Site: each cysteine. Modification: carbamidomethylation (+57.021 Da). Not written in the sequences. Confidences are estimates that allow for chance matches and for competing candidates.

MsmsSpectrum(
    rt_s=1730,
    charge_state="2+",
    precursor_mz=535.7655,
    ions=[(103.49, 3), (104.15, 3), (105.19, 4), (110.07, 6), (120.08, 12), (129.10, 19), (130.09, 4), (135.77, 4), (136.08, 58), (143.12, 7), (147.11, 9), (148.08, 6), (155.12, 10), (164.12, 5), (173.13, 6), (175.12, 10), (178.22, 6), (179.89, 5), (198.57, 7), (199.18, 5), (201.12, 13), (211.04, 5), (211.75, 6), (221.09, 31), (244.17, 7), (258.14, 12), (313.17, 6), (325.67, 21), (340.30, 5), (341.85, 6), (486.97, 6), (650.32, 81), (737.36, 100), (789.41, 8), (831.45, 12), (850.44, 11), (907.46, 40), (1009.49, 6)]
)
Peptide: YGISPTNYR 0.99
Calculated monoisotopic mass: 1069.5193 Da
Mass error: -2.6 ppm
Bonds covered: 5 of 8
Organism: Flavobacterium johnsoniae
What each peak is: 175.12 = y1+, 650.32 = y5+, 325.67 = y5++, 737.36 = y6+, 850.44 = y7+, 907.46 = y8+, 221.09 = b2+, 173.13 = int IS-CO, 201.12 = int IS, 258.14 = int GIS, 136.08 = Imm-Y

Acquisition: The material is from Flavobacterium johnsoniae UW101. Sample conditions: strain: UW101; extract: SDS-PAGE gel bands, trypsin digest. The peptides result from digestion with trypsin. Spectra were acquired on Orbitrap Fusion Lumos.